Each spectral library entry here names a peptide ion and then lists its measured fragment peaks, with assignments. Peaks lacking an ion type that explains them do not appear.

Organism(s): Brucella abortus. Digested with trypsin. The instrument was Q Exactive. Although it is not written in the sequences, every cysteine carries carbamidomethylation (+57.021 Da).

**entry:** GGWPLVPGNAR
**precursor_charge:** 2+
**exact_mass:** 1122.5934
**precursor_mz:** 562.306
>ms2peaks
158.093	2.1 [y1-NH3]
159.092	44.7 [imm(W)]
169.134	25.3 [internal VP-CO]
175.120	5.2 [y1]
183.150	20.7 [internal PL-CO]
186.088	1.7 [internal NA]
197.129	8.9 [internal VP]
211.144	39.6 [internal PL]
254.151	1.8 [internal VPG]
257.640	1.6 [y5^2]
269.124	1.5 [internal PGN]
301.130	5.6 [b3]
307.173	1.6 [y6^2]
310.214	11.2 [internal PLV]
398.183	2.3 [b4]
412.242	4.6 [y8^2]
417.224	1.7 [y4]
497.245	9.1 [y5-NH3]
511.270	1.5 [b5]
514.274	100.0 [y5]
613.343	27.7 [y6]
823.480	55.6 [y8]
Assignment confidence: almost certain

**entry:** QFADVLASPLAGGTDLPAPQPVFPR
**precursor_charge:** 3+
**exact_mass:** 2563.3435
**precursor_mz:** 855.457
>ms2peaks
141.103	3.1 [internal PA-CO]
169.098	4.2 [internal PA]
183.149	3.3 [internal PL-CO]
211.145	2.3 [internal PL]
226.119	13.2 [internal PQ]
272.173	8.8 [y2]
276.135	1.4 [b2]
282.180	4.6 [internal PLA]
298.177	1.4 [internal SPL]
308.185	1.2 [y5^2]
330.144	1.6 [b3-NH3]
331.123	2.5 [internal GGTD]
369.214	1.3 [internal LASP]
394.206	1.2 [internal PAPQ]
419.239	6.4 [y3]
420.740	11.9 [y7^2]
444.187	2.8 [b4-H2O]
445.170	6.4 [b4-NH3]
462.200	3.2 [b4]
504.785	3.5 [y9^2]
543.253	1.3 [b5-H2O]
544.241	5.4 [b5-NH3]
561.268	3.9 [b5]
615.359	29.4 [y5]
657.325	4.3 [b6-NH3]
674.346	3.0 [b6]
726.381	1.4 [y14^2]
727.385	2.7 [b7-H2O]
728.361	2.9 [b7-NH3]
745.387	4.2 [b7]
814.410	7.6 [b8-H2O]
832.424	6.6 [b8]
840.467	27.9 [y7]
911.512	5.5 [y8]
991.523	1.2 [y9-NH3]
1008.564	100.0 [y9]
1024.546	1.2 [b10-H2O]
1042.550	1.4 [b10]
1121.644	6.9 [y10]
1236.664	4.4 [y11]
1425.712	1.3 [b15-H2O]
1451.771	3.4 [y14]
1452.765	3.9 [y14 iso1]
Assignment confidence: almost certain

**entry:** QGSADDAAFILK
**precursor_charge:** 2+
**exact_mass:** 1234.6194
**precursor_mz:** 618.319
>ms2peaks
120.081	96.0 [imm(F)]
129.103	56.2 [y1-H2O]
130.087	55.0 [y1-NH3]
131.082	10.0 [internal SA-CO]
147.113	97.4 [y1]
159.077	10.7 [internal SA]
168.077	29.0 [b2-H2O]
233.165	21.9 [internal FI-CO]
242.187	9.8 [y2-H2O]
256.093	39.0 [b3-NH3]
258.109	9.3 [internal DAA]
260.197	100.0 [y2]
261.160	11.3 [internal FI]
302.099	10.4 [internal ADD]
327.131	19.7 [b4-NH3]
332.197	10.4 [internal AFI]
405.178	27.2 [internal DAAF]
441.175	10.1 [b5-H2O]
442.156	18.6 [b5-NH3]
556.199	22.9 [b6-H2O]
591.387	40.6 [y5]
609.313	67.7 [prec-H2O^2]
627.236	12.0 [b7-H2O]
628.223	21.9 [b7-NH3]
662.427	42.8 [y6]
698.276	46.1 [b8-H2O]
699.265	28.3 [b8-NH3]
777.451	72.4 [y7]
845.342	82.4 [b9-H2O]
874.461	10.0 [y8-H2O]
892.476	82.6 [y8]
963.517	22.7 [y9]
1050.551	36.1 [y10]
1071.514	9.9 [b11-H2O]
Assignment confidence: almost certain